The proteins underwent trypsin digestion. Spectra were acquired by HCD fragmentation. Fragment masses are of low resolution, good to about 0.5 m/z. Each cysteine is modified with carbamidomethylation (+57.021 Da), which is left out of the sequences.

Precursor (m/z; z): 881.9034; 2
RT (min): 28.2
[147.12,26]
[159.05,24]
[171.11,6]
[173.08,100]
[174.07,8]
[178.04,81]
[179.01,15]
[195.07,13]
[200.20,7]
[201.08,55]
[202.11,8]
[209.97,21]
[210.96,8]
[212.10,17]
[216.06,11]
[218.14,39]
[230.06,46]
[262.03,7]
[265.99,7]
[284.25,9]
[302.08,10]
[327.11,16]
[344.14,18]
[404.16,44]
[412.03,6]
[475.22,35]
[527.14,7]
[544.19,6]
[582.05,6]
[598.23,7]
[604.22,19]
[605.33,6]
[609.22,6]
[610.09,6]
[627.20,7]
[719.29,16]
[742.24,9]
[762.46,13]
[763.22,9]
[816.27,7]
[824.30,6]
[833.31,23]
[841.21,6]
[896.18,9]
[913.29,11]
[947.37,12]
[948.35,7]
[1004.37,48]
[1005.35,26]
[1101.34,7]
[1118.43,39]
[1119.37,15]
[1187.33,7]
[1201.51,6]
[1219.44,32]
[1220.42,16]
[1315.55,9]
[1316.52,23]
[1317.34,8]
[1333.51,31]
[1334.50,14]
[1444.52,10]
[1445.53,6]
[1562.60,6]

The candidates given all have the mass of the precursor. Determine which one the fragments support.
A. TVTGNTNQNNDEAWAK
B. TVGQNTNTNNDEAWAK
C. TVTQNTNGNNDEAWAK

Candidate C.

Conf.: almost certain, 99%
Peak assignments: {"173.08": "a2", "201.08": "b2", "1004.37": "y9", "404.16": "y3", "1118.43": "y10", "218.14": "y2", "475.22": "y4", "1219.44": "y11", "1333.51": "y12", "147.12": "y1", "1005.35": "y9 isotope", "159.05": "Imm-W", "1316.52": "y12-NH3", "833.31": "y7", "604.22": "y5", "719.29": "y6", "1220.42": "y11 isotope", "1119.37": "y10 isotope", "1334.50": "y12 isotope", "947.37": "y8", "913.29": "b9-NH3", "302.08": "b3", "1444.52": "y13-NH3", "284.25": "b3-H2O", "742.24": "b7-NH3", "1315.55": "y12-H2O", "1317.34": "y12-NH3 isotope", "527.14": "b5-NH3", "627.20": "b6-H2O", "948.35": "y8 isotope", "200.20": "y2-H2O", "1101.34": "y10-NH3", "610.09": "y11 2+", "412.03": "b4-H2O", "605.33": "y5 isotope", "1562.60": "y14", "1201.51": "y11-H2O", "1445.53": "y13-NH3 isotope", "544.19": "b5"}